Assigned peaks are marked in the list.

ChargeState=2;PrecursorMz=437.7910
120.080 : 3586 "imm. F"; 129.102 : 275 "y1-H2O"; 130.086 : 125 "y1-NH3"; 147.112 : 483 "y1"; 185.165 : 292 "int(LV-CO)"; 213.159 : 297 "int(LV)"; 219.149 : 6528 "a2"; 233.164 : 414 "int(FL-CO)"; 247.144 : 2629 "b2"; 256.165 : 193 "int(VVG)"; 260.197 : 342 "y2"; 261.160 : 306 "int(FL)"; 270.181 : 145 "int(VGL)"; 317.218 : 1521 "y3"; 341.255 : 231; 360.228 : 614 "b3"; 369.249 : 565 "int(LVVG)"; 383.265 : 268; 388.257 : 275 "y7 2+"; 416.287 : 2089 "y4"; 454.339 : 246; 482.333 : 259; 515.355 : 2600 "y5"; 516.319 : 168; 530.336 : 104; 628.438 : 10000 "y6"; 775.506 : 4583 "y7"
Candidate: VFLVVGLK, 99%
Modifications: none
Precursor error: -1.5 ppm
Intensity explained: 97%
Observed mass: 873.567 Da
Order not shown by the fragments: none

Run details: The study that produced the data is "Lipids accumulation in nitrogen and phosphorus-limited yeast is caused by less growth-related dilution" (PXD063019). Organisms in this study: Yarrowia lipolytica and Rhodotorula toruloides. Cryomilled cells lysed in SDS, reduced, NEM-alkylated, methanol-chloroform precipitated, UPS2 spiked, LysC/trypsin digested, medium-pH reverse-phase fractionated into 24 fractions; label-free DDA on nLC-1200 with Orbitrap Fusion Lumos, 90-min gradient. Experimental condition: strain: IFO0880; material: cells; method: label-free data-dependent acquisition, Orbitrap Fusion Lumos. The protease used was trypsin. Spectra were acquired by HCD fragmentation.